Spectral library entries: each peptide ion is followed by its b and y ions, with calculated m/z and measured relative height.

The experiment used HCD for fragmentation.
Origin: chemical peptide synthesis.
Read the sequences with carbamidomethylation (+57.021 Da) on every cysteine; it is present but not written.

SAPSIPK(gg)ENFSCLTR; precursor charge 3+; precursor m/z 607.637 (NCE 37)
159.076[16] b2;
175.119[17] y1;
256.129[2] b3;
275.144[1] y4++;
276.167[11] y2;
318.660[1] y5++;
343.161[3] b4;
389.251[15] y3;
392.195[2] y6++;
549.281[39] y4;
634.806[9] y9++;
636.313[89] y5;
683.333[100] y10++;
739.875[2] y11++;
783.382[33] y6;
897.425[33] y7;
1026.467[42] y8;
1268.605[11] y9;
1365.658[23] y10

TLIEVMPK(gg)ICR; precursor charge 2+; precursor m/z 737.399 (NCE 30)
175.119[4] y1;
215.139[50] b2;
328.223[13] b3;
335.150[4] y2;
394.216[15] y5++;
448.234[2] y3;
457.266[22] b4;
459.736[9] y6++;
556.334[8] b5;
630.334[6] y9++;
687.375[2] b6;
787.424[100] y5;
918.465[76] y6;
1017.533[44] y7;
1146.576[53] y8;
1259.660[23] y9

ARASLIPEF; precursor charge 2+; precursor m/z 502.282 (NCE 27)
166.086[14] y1;
295.129[3] y2;
355.221[2] b7++;
392.182[51] y3;
499.299[8] b5;
612.383[100] b6;
838.478[20] b8

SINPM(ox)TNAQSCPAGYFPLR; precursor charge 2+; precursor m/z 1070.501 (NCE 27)
175.119[5] y1;
201.123[5] b2;
315.166[6] b3;
385.256[35] y3;
532.324[25] y4;
559.254[2] b5;
660.302[4] b6;
695.388[4] y5;
752.409[12] y6;
774.345[4] b7;
823.446[1] y7;
845.382[5] b8;
864.895[1] y15++;
913.422[100] y16++;
920.499[37] y8;
970.443[15] y17++;
973.441[2] b9;
1060.473[2] b10;
1080.530[13] y9;
1167.562[23] y10;
1220.503[2] b11;
1295.620[18] y11;
1366.657[12] y12;
1480.700[10] y13;
1581.748[10] y14;
1728.783[2] y15;
1825.836[4] y16

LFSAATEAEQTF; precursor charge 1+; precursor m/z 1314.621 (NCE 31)
166.086[56] y1;
261.160[77] b2;
348.192[60] b3;
395.193[48] y3;
419.229[65] b4;
490.266[63] b5;
591.314[56] b6;
720.356[60] b7;
791.393[100] b8;
920.436[56] b9

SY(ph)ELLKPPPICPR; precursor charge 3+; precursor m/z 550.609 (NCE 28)
175.119[2] y1;
321.673[5] y5++;
331.069[24] b2;
370.200[34] y6++;
418.726[100] y7++;
432.202[6] y3;
456.217[16] b7++;
460.112[38] b3;
482.773[11] y8++;
504.744[3] b8++;
545.286[7] y4;
573.196[36] b4;
595.858[2] y10++;
642.339[43] y5;
660.379[16] y11++;
686.280[11] b5;
739.392[39] y6;
781.894[5] y12++;
836.445[49] y7;
911.427[3] b7

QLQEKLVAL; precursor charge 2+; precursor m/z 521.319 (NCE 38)
132.102[100] y1;
203.139[88] y2;
242.150[25] b2;
302.207[3] y3;
370.208[10] b3;
455.771[4] b8++;
543.386[13] y5;
627.346[9] b5;
672.429[8] y6;
740.430[13] b6;
800.488[3] y7;
839.499[5] b7